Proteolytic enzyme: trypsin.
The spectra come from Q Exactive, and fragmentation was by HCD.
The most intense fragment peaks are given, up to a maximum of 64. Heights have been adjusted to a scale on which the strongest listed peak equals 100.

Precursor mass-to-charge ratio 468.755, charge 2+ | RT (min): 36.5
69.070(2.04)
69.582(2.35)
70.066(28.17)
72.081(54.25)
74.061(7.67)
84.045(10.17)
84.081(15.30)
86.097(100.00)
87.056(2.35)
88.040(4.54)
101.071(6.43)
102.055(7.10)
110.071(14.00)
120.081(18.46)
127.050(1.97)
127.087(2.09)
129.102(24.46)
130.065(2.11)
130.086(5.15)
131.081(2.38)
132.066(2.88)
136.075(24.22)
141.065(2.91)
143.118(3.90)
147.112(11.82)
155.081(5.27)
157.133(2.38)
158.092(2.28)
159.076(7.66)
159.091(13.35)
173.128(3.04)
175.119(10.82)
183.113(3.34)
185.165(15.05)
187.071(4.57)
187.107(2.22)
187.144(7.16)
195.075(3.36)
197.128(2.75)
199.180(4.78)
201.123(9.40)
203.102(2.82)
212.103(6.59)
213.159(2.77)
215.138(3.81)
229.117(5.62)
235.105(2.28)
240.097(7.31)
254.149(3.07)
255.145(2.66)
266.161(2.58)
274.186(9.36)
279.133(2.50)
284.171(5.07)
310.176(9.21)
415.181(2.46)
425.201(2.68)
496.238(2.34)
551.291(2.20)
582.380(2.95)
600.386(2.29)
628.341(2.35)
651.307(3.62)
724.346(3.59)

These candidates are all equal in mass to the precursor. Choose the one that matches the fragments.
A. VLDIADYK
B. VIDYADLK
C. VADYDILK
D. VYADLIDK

A, namely VLDIADYK. A count of matched b and y ions gives 6 for A, 3 for B, 1 for C and 1 for D.

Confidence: confident, 99%
Labelled peaks: [(147.11, "y1"), (310.18, "y2"), (425.20, "y3"), (496.24, "y4"), (724.35, "y6"), (213.16, "b2"), (129.10, "y1-H2O"), (130.09, "y1-NH3"), (185.17, "a2"), (159.08, "AD-CO internal"), (187.07, "AD internal"), (201.12, "LD-CO internal"), (229.12, "LD internal"), (415.18, "DIAD internal"), (72.08, "immonium V"), (84.08, "immonium K-NH3"), (86.10, "immonium L/I"), (88.04, "immonium D"), (136.08, "immonium Y")]